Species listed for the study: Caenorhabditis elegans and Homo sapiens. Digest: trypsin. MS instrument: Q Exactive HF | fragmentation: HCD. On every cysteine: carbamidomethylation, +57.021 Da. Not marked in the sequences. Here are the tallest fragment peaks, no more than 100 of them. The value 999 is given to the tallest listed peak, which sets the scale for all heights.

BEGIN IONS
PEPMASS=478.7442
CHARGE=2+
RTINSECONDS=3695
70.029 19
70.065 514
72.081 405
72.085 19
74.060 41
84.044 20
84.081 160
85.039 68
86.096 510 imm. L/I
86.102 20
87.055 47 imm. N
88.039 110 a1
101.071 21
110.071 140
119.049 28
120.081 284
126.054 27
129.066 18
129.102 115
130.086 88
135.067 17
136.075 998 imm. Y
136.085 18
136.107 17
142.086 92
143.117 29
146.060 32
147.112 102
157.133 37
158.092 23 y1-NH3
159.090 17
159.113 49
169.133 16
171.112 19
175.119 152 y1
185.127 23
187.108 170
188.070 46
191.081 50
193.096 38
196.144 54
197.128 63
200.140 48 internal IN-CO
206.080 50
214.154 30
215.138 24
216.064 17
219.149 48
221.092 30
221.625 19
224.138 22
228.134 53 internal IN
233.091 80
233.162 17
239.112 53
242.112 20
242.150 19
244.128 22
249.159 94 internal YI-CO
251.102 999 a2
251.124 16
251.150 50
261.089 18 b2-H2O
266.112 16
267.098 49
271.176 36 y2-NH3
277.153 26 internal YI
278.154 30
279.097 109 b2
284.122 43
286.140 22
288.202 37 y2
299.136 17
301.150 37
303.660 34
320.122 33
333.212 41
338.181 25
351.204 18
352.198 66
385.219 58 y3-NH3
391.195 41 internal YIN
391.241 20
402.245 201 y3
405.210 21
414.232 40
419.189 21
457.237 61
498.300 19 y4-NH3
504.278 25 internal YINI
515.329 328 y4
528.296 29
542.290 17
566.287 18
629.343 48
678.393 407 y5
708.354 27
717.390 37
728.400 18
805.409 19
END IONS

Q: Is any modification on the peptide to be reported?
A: Modifications to report: none.

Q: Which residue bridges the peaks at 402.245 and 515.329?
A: Measured gap 113.084 versus residue mass 113.084: a match to leucine or isoleucine (L/I).

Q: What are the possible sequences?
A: DYYINIR (0.90) or DYYLNIR (0.05)
The I/L forms fit the peaks equally well.